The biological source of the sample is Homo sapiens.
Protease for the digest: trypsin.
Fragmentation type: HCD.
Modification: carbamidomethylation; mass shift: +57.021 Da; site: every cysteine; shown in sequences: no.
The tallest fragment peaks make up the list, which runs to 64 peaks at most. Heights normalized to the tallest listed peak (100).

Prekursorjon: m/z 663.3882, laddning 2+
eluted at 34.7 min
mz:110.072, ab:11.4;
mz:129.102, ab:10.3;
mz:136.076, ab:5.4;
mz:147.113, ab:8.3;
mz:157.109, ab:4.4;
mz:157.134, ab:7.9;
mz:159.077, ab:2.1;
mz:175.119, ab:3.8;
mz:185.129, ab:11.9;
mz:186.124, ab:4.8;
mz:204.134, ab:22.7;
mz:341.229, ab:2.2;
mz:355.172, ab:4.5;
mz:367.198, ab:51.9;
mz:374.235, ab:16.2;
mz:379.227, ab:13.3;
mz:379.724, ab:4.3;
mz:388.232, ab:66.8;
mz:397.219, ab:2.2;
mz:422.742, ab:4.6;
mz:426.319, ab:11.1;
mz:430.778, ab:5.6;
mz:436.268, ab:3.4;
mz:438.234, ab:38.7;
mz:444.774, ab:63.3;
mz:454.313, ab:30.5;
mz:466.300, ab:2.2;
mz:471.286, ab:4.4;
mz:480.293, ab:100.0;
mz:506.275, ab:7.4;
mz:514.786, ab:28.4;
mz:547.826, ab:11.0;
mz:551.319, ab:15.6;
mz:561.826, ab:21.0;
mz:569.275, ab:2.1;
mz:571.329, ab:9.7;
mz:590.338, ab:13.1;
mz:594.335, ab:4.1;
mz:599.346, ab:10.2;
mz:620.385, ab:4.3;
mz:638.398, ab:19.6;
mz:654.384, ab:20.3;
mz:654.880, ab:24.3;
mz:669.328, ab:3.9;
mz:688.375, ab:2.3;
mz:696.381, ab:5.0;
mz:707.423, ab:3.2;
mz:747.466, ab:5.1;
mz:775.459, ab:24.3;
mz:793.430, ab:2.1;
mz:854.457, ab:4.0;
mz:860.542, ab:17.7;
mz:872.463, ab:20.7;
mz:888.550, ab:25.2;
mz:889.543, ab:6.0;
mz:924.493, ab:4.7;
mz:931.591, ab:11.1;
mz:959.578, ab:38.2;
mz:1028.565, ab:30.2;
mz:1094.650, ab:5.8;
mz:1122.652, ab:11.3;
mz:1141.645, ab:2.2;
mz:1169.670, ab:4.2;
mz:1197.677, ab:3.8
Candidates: {"RAIIPSHLAYGK": 0.99}
Precursor mass error: +0.2 ppm; Share of listed intensity explained: 80%; Measured neutral mass: 1324.762 Da; Residues the ladder does not order: A2-I3, P5-S6
Ions assigned:
mz:110.072, ab:11.4, id:imm. H;
mz:129.102, ab:10.3, id:y1-H2O;
mz:136.076, ab:5.4, id:imm. Y;
mz:147.113, ab:8.3, id:y1;
mz:157.109, ab:4.4, id:unassigned;
mz:157.134, ab:7.9, id:AI-CO internal;
mz:159.077, ab:2.1, id:unassigned;
mz:175.119, ab:3.8, id:unassigned;
mz:185.129, ab:11.9, id:AI internal;
mz:186.124, ab:4.8, id:y2-H2O;
mz:204.134, ab:22.7, id:y2;
mz:341.229, ab:2.2, id:b3;
mz:355.172, ab:4.5, id:unassigned;
mz:367.198, ab:51.9, id:y3;
mz:374.235, ab:16.2, id:unassigned;
mz:379.227, ab:13.3, id:b7-H2O^2+;
mz:379.724, ab:4.3, id:unassigned;
mz:388.232, ab:66.8, id:b7^2+;
mz:397.219, ab:2.2, id:unassigned;
mz:422.742, ab:4.6, id:unassigned;
mz:426.319, ab:11.1, id:a4;
mz:430.778, ab:5.6, id:unassigned;
mz:436.268, ab:3.4, id:unassigned;
mz:438.234, ab:38.7, id:y4;
mz:444.774, ab:63.3, id:b8^2+;
mz:454.313, ab:30.5, id:b4;
mz:466.300, ab:2.2, id:unassigned;
mz:471.286, ab:4.4, id:b9-H2O^2+;
mz:480.293, ab:100.0, id:b9^2+;
mz:506.275, ab:7.4, id:PSHLA internal;
mz:514.786, ab:28.4, id:unassigned;
mz:547.826, ab:11.0, id:unassigned;
mz:551.319, ab:15.6, id:y5;
mz:561.826, ab:21.0, id:b10^2+;
mz:569.275, ab:2.1, id:unassigned;
mz:571.329, ab:9.7, id:unassigned;
mz:590.338, ab:13.1, id:b11^2+;
mz:594.335, ab:4.1, id:unassigned;
mz:599.346, ab:10.2, id:unassigned;
mz:620.385, ab:4.3, id:b6-H2O;
mz:638.398, ab:19.6, id:b6;
mz:654.384, ab:20.3, id:precursor-H2O^2+;
mz:654.880, ab:24.3, id:precursor-NH3^2+;
mz:669.328, ab:3.9, id:unassigned;
mz:688.375, ab:2.3, id:y6;
mz:696.381, ab:5.0, id:unassigned;
mz:707.423, ab:3.2, id:unassigned;
mz:747.466, ab:5.1, id:a7;
mz:775.459, ab:24.3, id:b7;
mz:793.430, ab:2.1, id:unassigned;
mz:854.457, ab:4.0, id:y8-H2O;
mz:860.542, ab:17.7, id:a8;
mz:872.463, ab:20.7, id:y8;
mz:888.550, ab:25.2, id:b8;
mz:889.543, ab:6.0, id:unassigned;
mz:924.493, ab:4.7, id:unassigned;
mz:931.591, ab:11.1, id:unassigned;
mz:959.578, ab:38.2, id:b9;
mz:1028.565, ab:30.2, id:unassigned;
mz:1094.650, ab:5.8, id:a10;
mz:1122.652, ab:11.3, id:b10;
mz:1141.645, ab:2.2, id:unassigned;
mz:1169.670, ab:4.2, id:y11;
mz:1197.677, ab:3.8, id:unassigned